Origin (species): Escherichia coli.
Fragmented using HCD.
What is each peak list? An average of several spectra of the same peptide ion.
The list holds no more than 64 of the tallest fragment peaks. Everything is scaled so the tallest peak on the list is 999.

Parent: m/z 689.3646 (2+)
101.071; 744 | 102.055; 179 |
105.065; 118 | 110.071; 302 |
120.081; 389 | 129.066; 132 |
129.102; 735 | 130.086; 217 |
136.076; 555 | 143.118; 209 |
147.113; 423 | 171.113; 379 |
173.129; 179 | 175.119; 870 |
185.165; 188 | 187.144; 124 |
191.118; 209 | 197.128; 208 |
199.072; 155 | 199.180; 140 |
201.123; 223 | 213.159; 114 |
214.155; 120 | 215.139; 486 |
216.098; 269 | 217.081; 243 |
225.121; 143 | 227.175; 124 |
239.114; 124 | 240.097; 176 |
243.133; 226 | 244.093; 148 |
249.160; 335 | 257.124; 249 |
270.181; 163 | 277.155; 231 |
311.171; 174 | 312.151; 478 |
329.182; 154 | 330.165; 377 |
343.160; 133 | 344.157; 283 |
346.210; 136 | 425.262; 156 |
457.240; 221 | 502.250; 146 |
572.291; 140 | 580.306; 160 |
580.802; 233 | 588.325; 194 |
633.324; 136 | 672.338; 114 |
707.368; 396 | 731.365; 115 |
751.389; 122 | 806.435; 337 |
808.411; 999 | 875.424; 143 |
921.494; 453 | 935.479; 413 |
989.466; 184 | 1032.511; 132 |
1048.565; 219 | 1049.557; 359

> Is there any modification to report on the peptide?
None to report.

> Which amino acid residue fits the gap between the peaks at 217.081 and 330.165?
Gap of 113.084 observed, consistent with residue mass 113.084 for leucine or isoleucine (L/I).

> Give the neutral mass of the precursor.
With 1.00728 as the proton mass, (m/z − 1.00728) × 2 = 1376.715 Da.

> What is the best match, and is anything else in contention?
DTLLEVSETSKR (confidence 98%)

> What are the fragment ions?
E immonium: 102.055
y1: 175.119
b2-H2O: 199.072
b2: 217.081
b3: 330.165
b5: 572.291
y6: 707.368
y7: 806.435
y8: 935.479
y9: 1048.565
Likely also present: ISQQIGYYLHR, charge 2, m/z 689.37; its peaks: b2 201.123, b3 329.182, y3 425.262, b4 457.240, y4 588.325, y5 751.389, y6 808.411, y7 921.494, y8 1049.557